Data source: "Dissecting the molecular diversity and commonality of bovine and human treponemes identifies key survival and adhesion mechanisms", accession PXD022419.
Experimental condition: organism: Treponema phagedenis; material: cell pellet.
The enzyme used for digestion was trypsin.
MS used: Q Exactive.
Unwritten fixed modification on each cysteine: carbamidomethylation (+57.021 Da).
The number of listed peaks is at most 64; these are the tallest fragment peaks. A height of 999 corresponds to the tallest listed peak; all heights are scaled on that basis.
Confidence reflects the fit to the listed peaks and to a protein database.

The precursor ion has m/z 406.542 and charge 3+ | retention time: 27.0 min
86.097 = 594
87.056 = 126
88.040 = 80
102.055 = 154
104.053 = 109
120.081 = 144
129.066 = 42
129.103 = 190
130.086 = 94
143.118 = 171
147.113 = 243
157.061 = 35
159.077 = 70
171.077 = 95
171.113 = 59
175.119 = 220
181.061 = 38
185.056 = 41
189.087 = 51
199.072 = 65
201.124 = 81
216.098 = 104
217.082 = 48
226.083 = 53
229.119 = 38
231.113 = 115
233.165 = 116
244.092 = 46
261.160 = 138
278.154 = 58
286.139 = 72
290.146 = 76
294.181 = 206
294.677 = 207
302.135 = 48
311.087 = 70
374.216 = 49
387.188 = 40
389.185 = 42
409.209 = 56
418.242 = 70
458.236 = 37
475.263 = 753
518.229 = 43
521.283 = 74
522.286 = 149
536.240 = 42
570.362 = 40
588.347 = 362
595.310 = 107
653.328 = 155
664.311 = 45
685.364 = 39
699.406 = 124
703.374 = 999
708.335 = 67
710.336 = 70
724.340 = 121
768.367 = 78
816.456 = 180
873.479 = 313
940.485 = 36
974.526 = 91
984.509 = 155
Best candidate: NETGIDLGKDR
Conf.: confident, 99%
Chemical formula: C49H84N16O20; Calculated monoisotopic mass: 1216.6048 Da; Matched intensity: 60%; Cleavages seen: 9 of 10; From protein: Chaperone protein DnaK (dnaK, A0A0B7GVT9); Neutral mass: 1216.604 Da; Stretches of unproven order: N1-E2
Matched peaks: 86.097 (imm L/I); 87.056 (a(1)); 88.040 (imm D); 102.055 (imm E); 143.118 (int(GI-CO)); 159.077 (int(TG)); 171.113 (int(GI)); 175.119 (y(1)); 201.124 (int(ID-CO)); 216.098 (a(2)); 226.083 (b(2)-H2O); 229.119 (int(ID)); 244.092 (b(2)); 286.139 (int(GID)); 290.146 (y(2)); 294.677 (y(5)++); 387.188 (int(TGID)); 418.242 (y(3)); 458.236 (y(4)-NH3); 475.263 (y(4)); 588.347 (y(5)); 685.364 (y(6)-H2O); 703.374 (y(6)); 816.456 (y(7)); 873.479 (y(8)); 974.526 (y(9))